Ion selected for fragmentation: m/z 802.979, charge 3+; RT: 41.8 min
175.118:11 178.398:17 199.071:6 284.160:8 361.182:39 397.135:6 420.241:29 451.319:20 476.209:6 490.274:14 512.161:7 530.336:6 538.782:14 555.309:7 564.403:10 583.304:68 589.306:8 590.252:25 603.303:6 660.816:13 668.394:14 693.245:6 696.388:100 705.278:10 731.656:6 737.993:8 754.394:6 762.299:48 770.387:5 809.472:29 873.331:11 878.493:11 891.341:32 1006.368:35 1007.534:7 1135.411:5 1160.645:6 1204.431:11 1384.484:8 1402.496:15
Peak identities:
- 175.118: y1+ +R
- 361.182: y3+ +GE
- 476.209: y4+ +D
- 590.252: y5+ +N
- 705.278: y6+ +D
- 762.299: y7+ +G
- 891.341: y8+ +E
- 1006.368: y9+ +D
- 1135.411: y10+ +E
- 420.241: b1+ +(+304.21)-D
- 583.304: b2+ +Y
- 696.388: b3+ +L
- 809.472: b4+ +L
- 873.331: y8-H2O+
- 1204.431: y11-H3PO4+
- 878.493: b5-H3PO4+
- 1007.534: b6-H3PO4+
- 555.309: a2+
- 668.394: a3+
Possible peptides:
  (+304.21)-DYLLS(+79.97)ES(+79.97)EDEGDNDGER (near certain)
Modified residues: a TMTpro tag on the N-terminus, phosphorylation on S5 and phosphorylation on S7
Elemental formula: C85[13C]7H142N22[15N]2O47P2
Calculated mass: 2405.9110 Da
Intensity explained: 72%
Backbone bonds with an ion: 13 of 16
From protein: U3 small nucleolar RNA-associated protein 14 homolog A (UTP14A, Q9BVJ6)
Position in protein: 25-41
Species: Homo sapiens
Measured neutral mass: 2405.915 Da
Residues the ladder does not order: S5-S7, G15-E16

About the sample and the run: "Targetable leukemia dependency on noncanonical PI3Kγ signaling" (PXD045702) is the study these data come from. Taxonomy: Homo sapiens. Recorded for this sample: extract: phosphopeptide enrichment (Fe-NTA). Proteins were subjected to digestion with trypsin. The instrument in this experiment was Orbitrap Fusion Lumos; ions were fragmented by HCD.